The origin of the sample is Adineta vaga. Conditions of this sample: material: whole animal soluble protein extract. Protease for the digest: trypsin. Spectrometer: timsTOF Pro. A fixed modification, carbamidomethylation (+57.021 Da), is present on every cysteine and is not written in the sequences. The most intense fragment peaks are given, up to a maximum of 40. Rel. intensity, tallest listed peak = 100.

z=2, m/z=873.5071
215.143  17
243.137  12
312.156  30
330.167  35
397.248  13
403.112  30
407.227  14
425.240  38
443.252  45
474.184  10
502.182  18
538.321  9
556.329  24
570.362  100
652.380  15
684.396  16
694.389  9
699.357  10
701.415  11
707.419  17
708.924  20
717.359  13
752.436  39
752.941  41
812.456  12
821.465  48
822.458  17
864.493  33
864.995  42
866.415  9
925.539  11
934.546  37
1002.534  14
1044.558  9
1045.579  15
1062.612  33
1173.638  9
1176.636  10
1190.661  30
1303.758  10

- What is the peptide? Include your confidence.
  1. EISLLQQLNHPNVIK [0.99]

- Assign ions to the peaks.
  - 570.362: y5
- 821.465: y7
- 443.252: b4
- 864.995: precursor-NH3++
- 752.941: y13++ M+1
- 752.436: y13++
- 425.240: b4-H2O
- 934.546: y8
- 330.167: b3
- 1062.612: y9
- 864.493: precursor-H2O++
- 1190.661: y10
- 312.156: b3-H2O
- 556.329: b5
- 708.924: y12++
- 215.143: a2
- 707.419: y6
- 684.396: b6
- 652.380: y11++
- 1045.579: y9-NH3
- 812.456: b7
- 243.137: b2
- 925.539: b8
- 1176.636: b10
- 1303.758: y11
- 538.321: b5-H2O
- 1173.638: y10-NH3

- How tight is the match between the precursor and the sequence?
  Compared with the calculated m/z (873.4991), the error amounts to +9.2 ppm.

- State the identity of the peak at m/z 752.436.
  Peak at m/z 752.436, assigned y13++: the last 13 residues (SLLQQLNHPNVIK), charge 2+.

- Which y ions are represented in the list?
  y5, y6, y7, y8, y9, y10, y11, y12 and y13.